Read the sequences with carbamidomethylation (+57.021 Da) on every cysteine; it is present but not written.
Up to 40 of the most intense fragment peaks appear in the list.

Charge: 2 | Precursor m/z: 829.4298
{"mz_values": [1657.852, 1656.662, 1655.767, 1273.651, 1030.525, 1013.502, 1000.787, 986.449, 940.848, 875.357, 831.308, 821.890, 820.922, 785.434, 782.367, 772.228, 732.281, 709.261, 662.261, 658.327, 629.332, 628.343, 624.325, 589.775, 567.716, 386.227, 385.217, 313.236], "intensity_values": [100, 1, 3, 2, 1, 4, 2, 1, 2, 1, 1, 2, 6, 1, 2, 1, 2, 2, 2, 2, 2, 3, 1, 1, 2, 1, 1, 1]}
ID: RLDKDGVPVSSEAER (confidence 60%)
Neutral mass: 1656.845 Da
Identified fragments: 1030.53 (y10) | 1273.65 (y12) | 385.22 (b3) | 628.34 (b5) | 1013.50 (y10-NH3) | 820.92 (prec-NH3++) | 1657.85 (prec)

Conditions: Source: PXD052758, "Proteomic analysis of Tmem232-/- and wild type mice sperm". Sample species: Mus musculus. Conditions of this sample: material: sperm from caudal epididymis; time: 8 weeks old; multiplexed genotypes: Tmem232 knockout and wild type. Digested with trypsin. Mass spectrometer used: timsTOF Pro. Processing: isotope clusters collapsed and converted to charge 1; other peaks left as measured.